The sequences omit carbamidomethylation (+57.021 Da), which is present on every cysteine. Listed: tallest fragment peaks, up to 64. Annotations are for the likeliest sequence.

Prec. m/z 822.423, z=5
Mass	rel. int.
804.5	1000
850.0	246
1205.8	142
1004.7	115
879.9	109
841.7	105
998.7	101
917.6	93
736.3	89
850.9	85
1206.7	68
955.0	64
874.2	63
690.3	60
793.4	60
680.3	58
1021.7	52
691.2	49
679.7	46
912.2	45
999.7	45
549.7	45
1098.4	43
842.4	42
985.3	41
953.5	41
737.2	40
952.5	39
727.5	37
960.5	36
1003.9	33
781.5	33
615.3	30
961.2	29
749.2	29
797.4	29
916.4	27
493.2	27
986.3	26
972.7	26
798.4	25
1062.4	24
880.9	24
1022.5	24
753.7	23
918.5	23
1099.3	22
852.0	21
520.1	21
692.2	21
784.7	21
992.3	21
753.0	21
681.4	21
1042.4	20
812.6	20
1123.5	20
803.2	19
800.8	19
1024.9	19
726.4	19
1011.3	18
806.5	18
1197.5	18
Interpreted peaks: y21^2 1205.8, y21^3 804.5, y23^3 +NL 879.9, y24^3 +L 917.6, b9 985.3, b13^2 736.3, b15^2 +NL 850.0, b9 13C 986.3
Possible sequences:
1. HLEGM[Oxidation]SDQAIMELNLPTGIPIVYELDQNLKPTKPMR [very likely]
Modifications: oxidation on M5
Elemental formula: C180H295N47O56S3
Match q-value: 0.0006
Precursor neutral mass: 4107.079 Da
Residues the ladder does not order: H1-A9, I10-E12, N14-L15, P16-R36

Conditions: The protein sample was treated with trypsin for digestion. Fragmentation type: CID. Low-resolution MS/MS; allow 0.5 m/z on fragment masses.